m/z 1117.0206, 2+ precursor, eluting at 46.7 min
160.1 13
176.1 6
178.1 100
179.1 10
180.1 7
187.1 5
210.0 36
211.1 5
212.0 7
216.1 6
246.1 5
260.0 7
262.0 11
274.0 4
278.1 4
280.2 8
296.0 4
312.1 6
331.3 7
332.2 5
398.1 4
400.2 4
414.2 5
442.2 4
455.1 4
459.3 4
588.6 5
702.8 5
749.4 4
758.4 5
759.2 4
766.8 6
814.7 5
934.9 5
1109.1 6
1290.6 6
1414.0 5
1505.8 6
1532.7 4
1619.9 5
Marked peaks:
mz,ion
331.3,y3
459.3,y4
588.6,y5
216.1,b2
1290.6,b12
1532.7,b14
442.2,y4-NH3
Sequence: SQGSTEDDRQGENQIEQALK
Reliability: fairly confident
Mods: none | Elemental formula: C88H145N29O39 | Calculated mass: 2232.0254 Da | Mass error: +0.5 ppm | Matched intensity: 10% | Backbone bonds with an ion: 6 of 19 | Neutral mass: 2232.027 Da | Residues the ladder does not order: S1-Q2, G3-E12, N13-Q14, A18-K20

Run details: Digested with trypsin. Precursor fragmentation: HCD. Fragment m/z values are accurate only to about 0.5.